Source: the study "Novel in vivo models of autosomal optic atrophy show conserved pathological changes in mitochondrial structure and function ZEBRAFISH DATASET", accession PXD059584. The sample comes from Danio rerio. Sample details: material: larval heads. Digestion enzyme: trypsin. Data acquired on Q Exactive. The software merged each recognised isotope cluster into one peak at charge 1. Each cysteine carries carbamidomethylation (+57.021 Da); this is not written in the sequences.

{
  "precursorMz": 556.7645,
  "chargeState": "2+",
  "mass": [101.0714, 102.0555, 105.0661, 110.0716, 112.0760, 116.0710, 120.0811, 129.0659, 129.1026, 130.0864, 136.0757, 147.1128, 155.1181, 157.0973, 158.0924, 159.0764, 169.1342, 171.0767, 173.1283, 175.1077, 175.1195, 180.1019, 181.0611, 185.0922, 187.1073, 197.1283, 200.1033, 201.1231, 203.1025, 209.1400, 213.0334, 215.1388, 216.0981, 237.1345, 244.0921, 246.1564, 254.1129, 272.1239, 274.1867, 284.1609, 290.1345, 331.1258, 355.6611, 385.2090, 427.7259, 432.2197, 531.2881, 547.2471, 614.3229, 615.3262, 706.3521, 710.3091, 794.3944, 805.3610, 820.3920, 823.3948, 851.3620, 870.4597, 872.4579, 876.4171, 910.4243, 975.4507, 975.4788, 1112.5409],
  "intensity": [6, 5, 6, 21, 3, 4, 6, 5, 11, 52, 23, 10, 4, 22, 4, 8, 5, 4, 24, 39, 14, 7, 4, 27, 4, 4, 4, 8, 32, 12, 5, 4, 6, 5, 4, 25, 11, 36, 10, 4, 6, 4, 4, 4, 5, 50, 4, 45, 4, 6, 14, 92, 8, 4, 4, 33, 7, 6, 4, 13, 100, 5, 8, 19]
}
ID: TTSLYDGEAR, probability 99%
Mods: none; Chemical formula: C46H73N13O19; Calculated mass: 1111.5146 Da; Bond coverage: 7 of 9; Species: Danio rerio; Neutral mass: 1111.514 Da
Ions assigned:
- E immonium, 102.0555
- Y immonium, 136.0757
- y(1)-17, 158.0924
- int SL-28, 173.1283
- a(2), 175.1077
- y(1), 175.1195
- b(2)-18, 185.0922
- int SL, 201.1231
- b(2), 203.1025
- y(2), 246.1564
- b(3)-18, 272.1239
- b(3), 290.1345
- y(6)^2, 355.6611
- b(4)-18, 385.2090
- y(4), 432.2197
- y(5), 547.2471
- y(6), 710.3091
- y(7), 823.3948
- y(8), 910.4243